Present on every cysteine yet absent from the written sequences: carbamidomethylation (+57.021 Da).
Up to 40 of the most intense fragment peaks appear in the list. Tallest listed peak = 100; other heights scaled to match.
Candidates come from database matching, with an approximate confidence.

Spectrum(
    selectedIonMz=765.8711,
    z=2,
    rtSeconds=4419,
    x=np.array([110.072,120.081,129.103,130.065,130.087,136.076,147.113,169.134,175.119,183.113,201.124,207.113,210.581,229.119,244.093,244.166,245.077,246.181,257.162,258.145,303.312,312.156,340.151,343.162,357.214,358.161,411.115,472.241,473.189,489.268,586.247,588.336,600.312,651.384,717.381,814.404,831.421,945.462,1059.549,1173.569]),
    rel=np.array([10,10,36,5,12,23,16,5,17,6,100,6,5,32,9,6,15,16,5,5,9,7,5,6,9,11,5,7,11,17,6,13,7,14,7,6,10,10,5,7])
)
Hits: {"DLEDLNNEVNEVK": "99%"}
Modifications: none
Chemical formula: C63H103N17O27
Share of listed intensity explained: 68%
Bonds covered: 10 of 12
Protein's organism: Mus musculus
Residues the ladder does not order: D1-L2, N10-E11
Assigned peaks:
201.12 a2
129.10 y1-18
229.12 b2
489.27 y4
246.18 y2
147.11 y1
245.08 internal ED
588.34 y5
130.09 y1-17
358.16 b3
473.19 b4
831.42 y7
945.46 y8
244.09 internal NE
357.21 y3-18
1173.57 y10
472.24 y4-17
717.38 y6
343.16 internal DLN
340.15 b3-18

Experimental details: Source species: Mus musculus. The peptides come from proteins digested with trypsin. These are HCD spectra acquired on Q Exactive HF.